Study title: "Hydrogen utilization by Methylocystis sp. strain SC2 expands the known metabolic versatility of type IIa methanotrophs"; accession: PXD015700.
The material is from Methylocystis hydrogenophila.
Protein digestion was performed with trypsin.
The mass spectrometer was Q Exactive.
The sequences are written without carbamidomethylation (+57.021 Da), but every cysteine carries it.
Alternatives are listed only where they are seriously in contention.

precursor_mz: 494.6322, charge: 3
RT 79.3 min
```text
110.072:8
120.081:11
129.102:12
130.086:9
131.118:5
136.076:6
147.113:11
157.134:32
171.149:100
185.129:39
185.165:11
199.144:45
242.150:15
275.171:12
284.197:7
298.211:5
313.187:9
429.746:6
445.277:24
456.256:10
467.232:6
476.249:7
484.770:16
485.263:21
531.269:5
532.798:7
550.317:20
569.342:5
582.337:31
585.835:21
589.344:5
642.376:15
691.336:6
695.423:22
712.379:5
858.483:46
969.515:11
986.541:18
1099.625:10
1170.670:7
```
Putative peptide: VVIALQYIHGIGAK
Chance of being right: 0.99
Mods: none; Molecular formula: C70H116N18O17; Theoretical neutral mass: 1480.8766 Da; Cleavages seen: 10 of 13; Precursor neutral mass: 1480.875 Da; Order not fixed by the main ion series: G10-I11, G12-A13
Ions assigned:
y1 +K: 147.11
y3 +GA: 275.17
y5 +GI: 445.28
y6 +H: 582.34
y7 +I: 695.42
y8 +Y: 858.48
y8^2: 429.75
y9 +Q: 986.54
y10 +L: 1099.63
y10^2: 550.32
y11 +A: 1170.67
y11^2: 585.84
y12^2 +I: 642.38
b2 +VV: 199.14
y1-18: 129.10
y1-17: 130.09
y9-17: 969.52
y9-17^2: 485.26
a2: 171.15
internal-IA-28: 157.13
internal-IA: 185.13
internal-LQ: 242.15
internal-VIA: 284.20
internal-IAL: 298.21
internal-ALQ: 313.19
internal-ALQY: 476.25
imm H: 110.07
imm Y: 136.08